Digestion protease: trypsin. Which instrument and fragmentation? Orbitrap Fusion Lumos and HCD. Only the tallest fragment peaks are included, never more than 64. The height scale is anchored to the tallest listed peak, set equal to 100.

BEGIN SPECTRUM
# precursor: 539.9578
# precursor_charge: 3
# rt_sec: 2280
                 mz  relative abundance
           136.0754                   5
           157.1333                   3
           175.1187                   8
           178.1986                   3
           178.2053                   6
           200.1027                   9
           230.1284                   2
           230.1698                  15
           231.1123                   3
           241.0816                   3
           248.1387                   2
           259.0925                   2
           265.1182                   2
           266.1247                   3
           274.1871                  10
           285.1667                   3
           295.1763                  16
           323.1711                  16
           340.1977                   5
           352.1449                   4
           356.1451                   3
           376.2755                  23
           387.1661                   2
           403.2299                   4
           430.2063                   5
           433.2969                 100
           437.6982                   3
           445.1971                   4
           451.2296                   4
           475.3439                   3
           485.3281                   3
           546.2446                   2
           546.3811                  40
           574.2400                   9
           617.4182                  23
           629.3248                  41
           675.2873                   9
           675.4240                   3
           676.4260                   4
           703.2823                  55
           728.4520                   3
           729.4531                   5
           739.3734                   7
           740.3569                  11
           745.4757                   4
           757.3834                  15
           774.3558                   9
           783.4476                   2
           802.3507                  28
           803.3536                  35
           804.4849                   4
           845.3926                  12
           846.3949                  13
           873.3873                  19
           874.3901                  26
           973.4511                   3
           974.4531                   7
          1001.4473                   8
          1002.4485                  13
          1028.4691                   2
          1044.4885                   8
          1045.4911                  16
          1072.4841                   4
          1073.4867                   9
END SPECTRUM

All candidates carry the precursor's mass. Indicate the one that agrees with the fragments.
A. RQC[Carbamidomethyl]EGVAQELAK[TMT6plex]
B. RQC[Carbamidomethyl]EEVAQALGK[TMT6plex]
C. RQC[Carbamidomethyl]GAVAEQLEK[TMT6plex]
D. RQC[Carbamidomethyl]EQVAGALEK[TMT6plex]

B: RQC[Carbamidomethyl]EEVAQALGK[TMT6plex].

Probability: 99%
What each peak is:
y2	433.2969
b5	703.2823
y3	546.3811
b6	802.3507
y4	617.4182
y1	376.2755
b7	873.3873
cleaved tag	230.1698
a7	845.3926
a5	675.2873
int AQ	200.1027
a6	774.3558
b4	574.2400
a9	1044.4885
b8	1001.4473
b5++	352.1449
b3	445.1971
b9	1072.4841
y5	745.4757
y5-NH3	728.4520
b2	285.1667
a8	973.4511
int EE-H2O	241.0816
int EE	259.0925
a4	546.2446